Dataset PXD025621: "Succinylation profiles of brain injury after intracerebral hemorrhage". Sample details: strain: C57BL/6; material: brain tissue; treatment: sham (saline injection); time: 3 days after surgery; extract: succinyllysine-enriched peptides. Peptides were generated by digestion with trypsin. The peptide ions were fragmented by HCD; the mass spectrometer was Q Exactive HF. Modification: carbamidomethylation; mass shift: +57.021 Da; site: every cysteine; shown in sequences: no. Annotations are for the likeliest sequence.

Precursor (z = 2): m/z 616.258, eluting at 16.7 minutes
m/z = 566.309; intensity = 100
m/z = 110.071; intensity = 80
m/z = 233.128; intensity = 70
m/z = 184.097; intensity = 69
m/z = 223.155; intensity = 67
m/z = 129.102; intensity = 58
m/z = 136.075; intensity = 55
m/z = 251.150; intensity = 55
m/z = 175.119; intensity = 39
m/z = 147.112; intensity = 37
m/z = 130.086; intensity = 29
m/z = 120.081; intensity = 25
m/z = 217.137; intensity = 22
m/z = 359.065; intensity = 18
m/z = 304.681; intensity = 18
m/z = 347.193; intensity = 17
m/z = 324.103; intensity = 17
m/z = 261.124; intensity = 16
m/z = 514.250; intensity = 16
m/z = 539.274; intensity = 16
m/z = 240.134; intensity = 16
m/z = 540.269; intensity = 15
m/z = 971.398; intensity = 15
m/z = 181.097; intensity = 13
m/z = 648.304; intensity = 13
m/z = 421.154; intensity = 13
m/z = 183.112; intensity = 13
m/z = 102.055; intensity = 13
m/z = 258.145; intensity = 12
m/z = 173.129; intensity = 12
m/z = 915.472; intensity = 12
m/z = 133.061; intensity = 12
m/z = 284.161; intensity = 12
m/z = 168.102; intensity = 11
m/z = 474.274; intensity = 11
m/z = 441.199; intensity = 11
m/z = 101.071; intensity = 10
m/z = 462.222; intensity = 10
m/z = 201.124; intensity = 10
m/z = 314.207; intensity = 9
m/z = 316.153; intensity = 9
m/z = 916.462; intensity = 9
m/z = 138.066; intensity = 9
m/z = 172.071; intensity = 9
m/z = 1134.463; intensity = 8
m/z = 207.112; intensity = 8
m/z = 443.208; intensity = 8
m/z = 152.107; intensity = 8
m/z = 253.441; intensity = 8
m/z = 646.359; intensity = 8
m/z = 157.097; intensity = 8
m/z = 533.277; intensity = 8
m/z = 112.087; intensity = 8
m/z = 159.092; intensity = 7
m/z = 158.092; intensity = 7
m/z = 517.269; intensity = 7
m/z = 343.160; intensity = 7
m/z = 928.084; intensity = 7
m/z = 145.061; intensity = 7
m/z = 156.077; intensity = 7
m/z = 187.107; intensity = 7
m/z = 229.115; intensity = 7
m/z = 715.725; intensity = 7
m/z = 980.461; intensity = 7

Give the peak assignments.
233.13 a2
129.10 y1-H2O
136.08 imm(Y)
147.11 y1
130.09 y1-NH3
347.19 y3
261.12 b2
971.40 y7
648.30 y5
421.15 b3
102.06 imm(E)
258.15 y2-H2O
462.22 y4
1134.46 y8
159.09 imm(W)

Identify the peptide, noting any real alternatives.
  PYCYWDAEK, 0.99

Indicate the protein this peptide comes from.
Aspartate aminotransferase, cytoplasmic (Got1, P05201), residues 158 to 166.

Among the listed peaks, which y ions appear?
y1, y3, y4, y5, y7 and y8.

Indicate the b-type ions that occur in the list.
b2 and b3.